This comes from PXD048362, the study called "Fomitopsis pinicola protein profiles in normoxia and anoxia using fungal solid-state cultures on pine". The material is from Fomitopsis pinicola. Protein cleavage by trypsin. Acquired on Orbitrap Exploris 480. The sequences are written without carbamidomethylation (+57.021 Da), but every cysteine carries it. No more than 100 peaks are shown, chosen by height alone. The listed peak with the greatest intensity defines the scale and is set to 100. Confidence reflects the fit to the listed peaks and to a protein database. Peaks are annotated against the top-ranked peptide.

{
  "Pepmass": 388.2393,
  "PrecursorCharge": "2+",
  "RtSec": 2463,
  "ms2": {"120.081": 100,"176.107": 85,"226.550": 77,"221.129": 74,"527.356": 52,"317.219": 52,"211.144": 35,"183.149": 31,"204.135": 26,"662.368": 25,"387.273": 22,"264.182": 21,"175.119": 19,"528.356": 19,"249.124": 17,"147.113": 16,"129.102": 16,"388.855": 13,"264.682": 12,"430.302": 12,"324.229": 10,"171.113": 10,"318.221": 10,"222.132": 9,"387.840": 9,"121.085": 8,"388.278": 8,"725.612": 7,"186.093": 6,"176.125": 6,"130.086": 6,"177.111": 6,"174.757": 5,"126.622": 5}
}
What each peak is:
  147.113 y1 +K
  204.135 y2 +G
  317.219 y3 +L
  430.302 y4 +I
  527.356 y5 +P
  264.182 y5²⁺
  249.124 b2 +FT
  129.102 y1-H2O
  130.086 y1-NH3
  221.129 a2
  171.113 int(LG)
  183.149 int(PI-CO)
  211.144 int(PI)
  324.229 int(PIL)
  120.081 immonium F
  121.085 immonium F 13C
  222.132 a2 13C
  264.682 y5²⁺ 13C
  318.221 y3 13C
  528.356 y5 13C
Peptide call: FTPILGK, probability 99%
Modifications: none; Molecular formula: C38H62N8O9; Precursor error: +0.1 ppm; Share of listed intensity explained: 65%; Cleavages seen: 5 of 6; Observed mass: 774.464 Da; Order taken from the database: F1-T2